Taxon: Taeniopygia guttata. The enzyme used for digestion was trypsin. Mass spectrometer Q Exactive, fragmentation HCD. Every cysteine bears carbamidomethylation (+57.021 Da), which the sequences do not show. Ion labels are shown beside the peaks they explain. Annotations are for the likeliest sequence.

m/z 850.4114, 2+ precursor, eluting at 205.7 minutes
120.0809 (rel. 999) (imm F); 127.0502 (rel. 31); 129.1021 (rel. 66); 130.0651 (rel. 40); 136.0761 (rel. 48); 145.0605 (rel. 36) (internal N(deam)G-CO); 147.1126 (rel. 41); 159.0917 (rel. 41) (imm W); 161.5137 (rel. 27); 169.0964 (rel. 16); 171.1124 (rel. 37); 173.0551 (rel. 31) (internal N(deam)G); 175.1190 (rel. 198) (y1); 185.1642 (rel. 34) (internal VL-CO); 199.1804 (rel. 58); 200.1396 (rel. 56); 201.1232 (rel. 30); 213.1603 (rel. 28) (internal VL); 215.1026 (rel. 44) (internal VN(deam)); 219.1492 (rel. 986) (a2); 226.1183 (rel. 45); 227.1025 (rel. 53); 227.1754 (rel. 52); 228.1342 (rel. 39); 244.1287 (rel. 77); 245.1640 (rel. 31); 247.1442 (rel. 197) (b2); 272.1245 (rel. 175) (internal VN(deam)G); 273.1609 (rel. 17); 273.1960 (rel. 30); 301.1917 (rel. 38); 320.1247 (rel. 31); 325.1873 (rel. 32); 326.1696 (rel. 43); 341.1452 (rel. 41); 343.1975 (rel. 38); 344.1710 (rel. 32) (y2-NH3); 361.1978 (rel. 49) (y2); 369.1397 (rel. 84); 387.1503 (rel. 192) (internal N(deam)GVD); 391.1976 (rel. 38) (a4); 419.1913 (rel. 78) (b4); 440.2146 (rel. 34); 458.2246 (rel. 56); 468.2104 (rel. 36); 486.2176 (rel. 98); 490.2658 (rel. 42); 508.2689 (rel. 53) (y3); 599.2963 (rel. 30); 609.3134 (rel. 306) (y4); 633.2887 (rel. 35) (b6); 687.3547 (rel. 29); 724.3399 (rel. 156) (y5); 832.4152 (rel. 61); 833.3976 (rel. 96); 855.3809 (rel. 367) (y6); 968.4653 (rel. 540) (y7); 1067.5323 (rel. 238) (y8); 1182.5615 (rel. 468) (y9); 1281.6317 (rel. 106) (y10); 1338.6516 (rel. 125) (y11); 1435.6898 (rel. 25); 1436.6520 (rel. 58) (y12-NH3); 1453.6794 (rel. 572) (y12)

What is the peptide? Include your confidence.
1. FVN(deam)GVDVLMDTFWR (prob. 0.99)

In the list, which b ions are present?
b2, b4 and b6.